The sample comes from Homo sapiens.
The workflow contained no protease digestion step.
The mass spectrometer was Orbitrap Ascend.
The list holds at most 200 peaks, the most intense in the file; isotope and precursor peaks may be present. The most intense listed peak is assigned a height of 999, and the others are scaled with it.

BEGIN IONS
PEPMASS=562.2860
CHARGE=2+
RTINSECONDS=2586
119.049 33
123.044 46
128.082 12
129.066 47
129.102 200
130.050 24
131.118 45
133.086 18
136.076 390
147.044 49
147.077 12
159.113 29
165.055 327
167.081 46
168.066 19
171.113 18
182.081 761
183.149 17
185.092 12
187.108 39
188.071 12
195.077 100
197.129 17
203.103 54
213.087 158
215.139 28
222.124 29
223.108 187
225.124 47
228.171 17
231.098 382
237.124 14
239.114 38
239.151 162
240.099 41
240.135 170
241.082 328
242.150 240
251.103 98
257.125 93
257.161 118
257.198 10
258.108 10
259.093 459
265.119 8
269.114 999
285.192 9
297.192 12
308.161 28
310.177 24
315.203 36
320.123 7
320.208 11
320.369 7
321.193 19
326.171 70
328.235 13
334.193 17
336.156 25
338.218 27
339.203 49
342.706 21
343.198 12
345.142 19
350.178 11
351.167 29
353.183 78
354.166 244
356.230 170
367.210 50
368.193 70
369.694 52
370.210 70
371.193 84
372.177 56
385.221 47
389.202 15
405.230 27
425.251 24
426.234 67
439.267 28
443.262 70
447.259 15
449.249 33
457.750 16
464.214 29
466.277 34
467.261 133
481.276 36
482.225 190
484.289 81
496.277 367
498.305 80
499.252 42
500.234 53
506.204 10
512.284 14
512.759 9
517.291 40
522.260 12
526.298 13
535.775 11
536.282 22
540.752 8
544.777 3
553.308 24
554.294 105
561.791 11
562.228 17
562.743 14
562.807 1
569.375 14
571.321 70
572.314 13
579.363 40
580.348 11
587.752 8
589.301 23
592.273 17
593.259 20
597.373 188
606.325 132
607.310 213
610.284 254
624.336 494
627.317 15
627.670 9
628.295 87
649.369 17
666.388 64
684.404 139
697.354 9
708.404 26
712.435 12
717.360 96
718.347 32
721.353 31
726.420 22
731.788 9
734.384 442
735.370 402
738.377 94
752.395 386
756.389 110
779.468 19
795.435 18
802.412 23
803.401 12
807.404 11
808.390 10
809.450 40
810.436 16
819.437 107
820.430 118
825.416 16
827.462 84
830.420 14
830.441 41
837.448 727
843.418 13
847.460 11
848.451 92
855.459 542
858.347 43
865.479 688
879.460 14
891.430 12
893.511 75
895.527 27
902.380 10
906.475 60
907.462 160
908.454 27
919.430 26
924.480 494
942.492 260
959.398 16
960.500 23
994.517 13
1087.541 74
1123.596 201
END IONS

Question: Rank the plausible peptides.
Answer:
1. EELQQKVSY (near certain, 99%)

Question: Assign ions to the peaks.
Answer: 136.076: immonium Y | 159.113: internal VS-28 | 182.081: y(1) | 187.108: internal VS | 228.171: internal KV | 231.098: a(2) | 241.082: b(2)-18 | 242.150: internal LQ | 251.103: y(2)-18 | 257.125: internal QQ | 257.161: internal QK | 259.093: b(2) | 269.114: y(2) | 297.192: internal KVS-18 | 315.203: internal KVS | 353.183: internal ELQ-18 | 354.166: b(3)-18 | 356.230: internal QKV | 369.694: b(6)-18(2+) | 370.210: internal LQQ | 371.193: internal ELQ | 372.177: b(3) | 385.221: internal QQK | 443.262: internal QKVS | 482.225: b(4)-18 | 484.289: internal QQKV | 496.277: y(4) | 498.305: internal LQQK | 499.252: internal ELQQ | 500.234: b(4) | 606.325: y(5)-18 | 607.310: y(5)-17 | 610.284: b(5)-18 | 624.336: y(5) | 628.295: b(5) | 734.384: y(6)-18 | 735.370: y(6)-17 | 738.377: b(6)-18 | 752.395: y(6) | 756.389: b(6) | 827.462: a(7) | 837.448: b(7)-18 | 848.451: y(7)-17 | 855.459: b(7) | 865.479: y(7) | 924.480: b(8)-18 | 942.492: b(8) | 994.517: y(8)

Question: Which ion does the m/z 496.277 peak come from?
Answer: The ion at m/z 496.277 is y(4), corresponding to the last 4 residues (KVSY), charge 1+.

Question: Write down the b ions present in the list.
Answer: b2, b3, b4, b5, b6, b7 and b8.